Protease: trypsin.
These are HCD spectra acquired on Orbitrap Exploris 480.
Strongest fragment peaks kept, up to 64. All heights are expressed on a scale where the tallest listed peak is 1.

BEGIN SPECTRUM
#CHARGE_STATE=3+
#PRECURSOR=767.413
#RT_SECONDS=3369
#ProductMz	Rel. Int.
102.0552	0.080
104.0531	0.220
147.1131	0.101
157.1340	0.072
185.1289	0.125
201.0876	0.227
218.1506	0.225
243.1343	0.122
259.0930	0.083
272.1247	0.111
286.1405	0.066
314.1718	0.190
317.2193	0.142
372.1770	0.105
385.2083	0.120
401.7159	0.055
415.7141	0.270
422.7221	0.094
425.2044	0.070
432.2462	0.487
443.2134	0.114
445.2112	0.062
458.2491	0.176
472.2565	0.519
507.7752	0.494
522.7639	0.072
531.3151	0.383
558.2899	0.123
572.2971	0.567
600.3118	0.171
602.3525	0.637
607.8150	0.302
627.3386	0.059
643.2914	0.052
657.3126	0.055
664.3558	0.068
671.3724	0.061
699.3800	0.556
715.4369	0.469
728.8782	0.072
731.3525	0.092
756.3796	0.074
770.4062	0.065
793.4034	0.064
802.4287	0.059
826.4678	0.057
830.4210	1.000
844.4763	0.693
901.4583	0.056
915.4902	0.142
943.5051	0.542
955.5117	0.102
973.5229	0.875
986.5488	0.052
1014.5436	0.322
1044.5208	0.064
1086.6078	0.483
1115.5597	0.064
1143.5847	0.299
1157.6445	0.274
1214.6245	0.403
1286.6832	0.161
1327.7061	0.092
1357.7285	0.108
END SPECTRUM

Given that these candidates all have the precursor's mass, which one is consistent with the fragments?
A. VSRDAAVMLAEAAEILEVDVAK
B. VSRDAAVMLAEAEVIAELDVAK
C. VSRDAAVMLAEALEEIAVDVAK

Option C: VSRDAAVMLAEALEEIAVDVAK.

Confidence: 0.99
Ion assignments: immonium E = 102.0552, immonium M = 104.0531, y1 = 147.1131, int(LA-CO) = 157.1340, int(LA) = 185.1289, int(AE) = 201.0876, y2 = 218.1506, int(LE) = 243.1343, int(EE) = 259.0930, int(AEA) = 272.1247, int(AVD) = 286.1405, int(LAE) = 314.1718, y3 = 317.2193, int(LEE) = 372.1770, int(LAEA) = 385.2083, b8(2+) = 415.7141, y4 = 432.2462, int(EALE) = 443.2134, int(MLAE) = 445.2112, b9(2+) = 472.2565, b10(2+) = 507.7752, y5 = 531.3151, b11(2+) = 572.2971, b6 = 600.3118, y6 = 602.3525, b12(2+) = 607.8150, b13(2+) = 664.3558, b7 = 699.3800, y7 = 715.4369, b14(2+) = 728.8782, b15(2+) = 793.4034, a8 = 802.4287, y8-H2O = 826.4678, b8 = 830.4210, y8 = 844.4763, b9 = 943.5051, y9-H2O = 955.5117, y9 = 973.5229, a10 = 986.5488, b10 = 1014.5436, y10 = 1086.6078, b11 = 1143.5847, y11 = 1157.6445, b12 = 1214.6245, y12 = 1286.6832, b13 = 1327.7061, y13 = 1357.7285